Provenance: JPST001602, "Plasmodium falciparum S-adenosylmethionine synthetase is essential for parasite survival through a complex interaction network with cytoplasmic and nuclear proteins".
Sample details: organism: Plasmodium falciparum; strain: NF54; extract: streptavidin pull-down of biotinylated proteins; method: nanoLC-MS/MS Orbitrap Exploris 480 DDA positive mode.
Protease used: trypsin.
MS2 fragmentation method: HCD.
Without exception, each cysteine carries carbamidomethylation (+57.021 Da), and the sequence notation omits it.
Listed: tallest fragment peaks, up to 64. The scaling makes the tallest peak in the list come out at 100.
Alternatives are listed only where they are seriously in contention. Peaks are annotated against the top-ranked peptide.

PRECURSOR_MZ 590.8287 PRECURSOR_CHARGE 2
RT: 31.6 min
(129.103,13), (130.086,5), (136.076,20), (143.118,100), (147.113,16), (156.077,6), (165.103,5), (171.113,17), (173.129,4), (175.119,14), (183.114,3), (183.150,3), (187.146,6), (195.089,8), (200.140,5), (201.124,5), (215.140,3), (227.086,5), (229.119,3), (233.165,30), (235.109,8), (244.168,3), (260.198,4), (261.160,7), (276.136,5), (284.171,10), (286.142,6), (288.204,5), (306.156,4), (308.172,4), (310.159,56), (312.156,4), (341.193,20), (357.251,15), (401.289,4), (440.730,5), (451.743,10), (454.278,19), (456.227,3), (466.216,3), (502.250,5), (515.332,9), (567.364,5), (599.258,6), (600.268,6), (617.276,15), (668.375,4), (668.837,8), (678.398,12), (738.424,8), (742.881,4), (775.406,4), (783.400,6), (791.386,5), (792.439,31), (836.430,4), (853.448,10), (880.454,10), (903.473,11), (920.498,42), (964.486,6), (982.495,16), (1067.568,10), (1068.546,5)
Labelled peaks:
- 175.119: y1 +R
- 288.204: y2 +L
- 401.289: y3 +L
- 515.332: y4 +N
- 678.398: y5 +Y
- 792.439: y6 +N
- 920.498: y7 +Q
- 1067.568: y8 +F
- 261.160: b2 +LF
- 775.406: y6-NH3
- 903.473: y7-NH3
- 233.165: a2
- 136.076: Y immonium
Best candidate: LFQNYNLLR (confident, 99%)
Modified residues: none
Theoretical neutral mass: 1179.6400 Da
Mass error: +2.4 ppm
Intensity explained: 28%
Cleavages seen: 8 of 8